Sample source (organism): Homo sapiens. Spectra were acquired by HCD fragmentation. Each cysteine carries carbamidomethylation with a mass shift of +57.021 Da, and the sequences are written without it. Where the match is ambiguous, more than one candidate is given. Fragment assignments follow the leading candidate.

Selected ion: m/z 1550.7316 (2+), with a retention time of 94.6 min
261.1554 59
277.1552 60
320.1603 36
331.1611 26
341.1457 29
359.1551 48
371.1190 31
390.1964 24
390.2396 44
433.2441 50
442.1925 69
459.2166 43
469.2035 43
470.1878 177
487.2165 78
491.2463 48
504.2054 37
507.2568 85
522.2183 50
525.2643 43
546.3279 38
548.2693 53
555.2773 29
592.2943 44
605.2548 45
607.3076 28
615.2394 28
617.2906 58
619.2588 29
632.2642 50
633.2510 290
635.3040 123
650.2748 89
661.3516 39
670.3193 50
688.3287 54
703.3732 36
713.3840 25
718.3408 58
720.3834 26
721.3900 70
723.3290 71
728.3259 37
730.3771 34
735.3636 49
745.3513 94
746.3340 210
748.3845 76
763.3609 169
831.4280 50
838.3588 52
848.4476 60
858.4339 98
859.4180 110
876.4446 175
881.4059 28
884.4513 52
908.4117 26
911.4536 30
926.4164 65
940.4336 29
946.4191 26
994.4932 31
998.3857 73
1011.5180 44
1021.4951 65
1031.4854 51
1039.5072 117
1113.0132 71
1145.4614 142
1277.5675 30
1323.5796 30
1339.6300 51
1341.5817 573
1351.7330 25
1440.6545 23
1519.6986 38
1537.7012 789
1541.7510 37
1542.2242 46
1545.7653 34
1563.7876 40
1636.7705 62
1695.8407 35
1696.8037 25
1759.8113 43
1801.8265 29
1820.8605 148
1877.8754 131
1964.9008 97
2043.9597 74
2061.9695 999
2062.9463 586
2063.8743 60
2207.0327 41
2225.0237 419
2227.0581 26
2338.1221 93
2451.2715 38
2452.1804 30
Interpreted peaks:
mz,ion
261.1554,y3
390.1964,y4
491.2463,y5
592.2943,y6
723.3290,y7
838.3588,y8
998.3857,y9
1145.4614,y10
1341.5817,y12
1440.6545,y13
1537.7012,y14
1636.7705,y15
1820.8605,y17
1877.8754,y18
1964.9008,y19
2061.9695,y20
1031.4854,y20++
2225.0237,y21
1113.0132,y21++
2338.1221,y22
487.2165,b5
650.2748,b6
763.3609,b7
876.4446,b8
1039.5072,b9
1323.5796,y12-H2O
1519.6986,y14-H2O
2043.9597,y20-H2O
2207.0327,y21-H2O
371.1190,b4-NH3
469.2035,b5-H2O
470.1878,b5-NH3
632.2642,b6-H2O
633.2510,b6-NH3
745.3513,b7-H2O
746.3340,b7-NH3
858.4339,b8-H2O
859.4180,b8-NH3
1021.4951,b9-H2O
1545.7653,b15-H2O
459.2166,a5
735.3636,a7
848.4476,a8
1011.5180,a9
1542.2242,precursor-NH3++
277.1552,internal YL
320.1603,internal GVY
359.1551,internal SDGV
390.2396,internal YLI
433.2441,internal GVYL
525.2643,internal PSGPSV
Putative IDs:
1) QSDGVYLIYPSGPSVPVPVFCDMTTEGGK	firm
Modifications: only the fixed ones
Molecular formula: C138H210N32O45S2
Mass error: -2.7 ppm
Backbone bonds with an ion: 20 of 28
Taxon: Homo sapiens